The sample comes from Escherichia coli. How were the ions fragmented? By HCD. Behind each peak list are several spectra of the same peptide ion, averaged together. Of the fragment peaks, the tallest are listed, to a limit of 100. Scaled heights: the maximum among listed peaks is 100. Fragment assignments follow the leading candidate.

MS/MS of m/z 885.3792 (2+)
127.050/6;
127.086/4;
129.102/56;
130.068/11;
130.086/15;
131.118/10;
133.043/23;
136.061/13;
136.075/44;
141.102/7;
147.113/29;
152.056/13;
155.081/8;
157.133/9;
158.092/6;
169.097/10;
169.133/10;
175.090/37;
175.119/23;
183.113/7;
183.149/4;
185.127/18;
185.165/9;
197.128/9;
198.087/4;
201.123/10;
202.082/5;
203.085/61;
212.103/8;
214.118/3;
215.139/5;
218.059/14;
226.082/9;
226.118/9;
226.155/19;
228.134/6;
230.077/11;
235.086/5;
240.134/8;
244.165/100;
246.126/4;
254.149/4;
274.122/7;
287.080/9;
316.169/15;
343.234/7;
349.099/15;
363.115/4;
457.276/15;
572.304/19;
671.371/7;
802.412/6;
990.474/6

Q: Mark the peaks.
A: 147.113: y1 +K, 244.165: y2 +P, 343.234: y3 +V, 457.276: y4 +N, 572.304: y5 +N[+0.9840], 671.371: y6 +V, 802.412: y7 +M, 990.474: y9 +GM, 203.085: b2 +MA, 316.169: b3 +I, 129.102: y1-18, 130.086: y1-17, 226.155: y2-18, 175.090: a2, 157.133: internal AI-28, 169.133: internal VP-28, 185.127: internal AI, 197.128: internal VP, 202.082: internal N[+0.9840]N-28, 214.118: internal NV, 218.059: internal C[+57.0215]G, 230.077: internal N[+0.9840]N, 246.126: internal IC[+57.0215]-28, 274.122: internal IC[+57.0215], 349.099: internal C[+57.0215]GM, 133.043: C(cam) immonium

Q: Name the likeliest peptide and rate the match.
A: MAIC[+57.0215]GSC[+57.0215]GMMVN[+0.9840]NVPK (confidence 90%) or MAIC[+57.0215]GSC[+57.0215]GMMVNN[+0.9840]VPK (confidence 5%)
Positional isomers that this scan does not fully resolve.

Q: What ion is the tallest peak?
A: At m/z 244.165 the ion is y2, which denotes the last 2 residues (PK), charge 1+.

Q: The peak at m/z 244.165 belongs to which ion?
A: It is y2 at m/z 244.165: the last 2 residues (PK), charge 1+.

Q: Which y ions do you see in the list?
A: y1, y2, y3, y4, y5, y6, y7 and y9.

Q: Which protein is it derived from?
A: Fumarate reductase iron-sulfur subunit (frdB, P0AC47), residues 60 to 75.